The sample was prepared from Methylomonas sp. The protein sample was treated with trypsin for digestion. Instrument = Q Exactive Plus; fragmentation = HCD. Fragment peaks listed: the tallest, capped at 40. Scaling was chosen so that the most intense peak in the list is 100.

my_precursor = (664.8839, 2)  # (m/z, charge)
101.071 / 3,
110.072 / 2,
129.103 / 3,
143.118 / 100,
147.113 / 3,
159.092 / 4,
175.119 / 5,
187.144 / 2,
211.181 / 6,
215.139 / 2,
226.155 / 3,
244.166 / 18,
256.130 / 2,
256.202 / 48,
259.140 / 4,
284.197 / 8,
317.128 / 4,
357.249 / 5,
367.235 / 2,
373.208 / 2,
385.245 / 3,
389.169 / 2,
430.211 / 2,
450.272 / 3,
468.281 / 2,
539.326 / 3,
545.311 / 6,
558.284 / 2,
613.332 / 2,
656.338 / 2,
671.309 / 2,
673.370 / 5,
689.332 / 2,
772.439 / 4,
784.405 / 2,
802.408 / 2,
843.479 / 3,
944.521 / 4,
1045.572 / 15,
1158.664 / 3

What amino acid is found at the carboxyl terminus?
It is lysine (K).

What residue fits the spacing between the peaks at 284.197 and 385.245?
The two peaks differ by 101.048; this matches threonine (T), residue mass 101.048.

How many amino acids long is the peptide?
12 residues long.

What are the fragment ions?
{"y1 +K": 147.113, "y2 +P": 244.166, "y3 +L": 357.249, "y5 +GM": 545.311, "y6 +Q": 673.370, "y7 +V": 772.439, "y8 +A": 843.479, "y9 +T": 944.521, "y10 +T": 1045.572, "y11 +I": 1158.664, "b2 +[Carbamidomethyl]-II": 284.197, "b3 +T": 385.245, "y1-H2O": 129.103, "y2-H2O": 226.155, "y6-NH3": 656.338, "b3-H2O": 367.235, "b4-H2O": 468.281, "a1": 143.118, "a2": 256.202, "int. IT-CO": 187.144, "int. IT": 215.139, "int. QGM": 317.128, "int. TTAV": 373.208, "int. QGML": 430.211, "imm(Q)": 101.071}

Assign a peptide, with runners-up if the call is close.
[Carbamidomethyl]-IITTAVQGMLPK (prob. 0.90)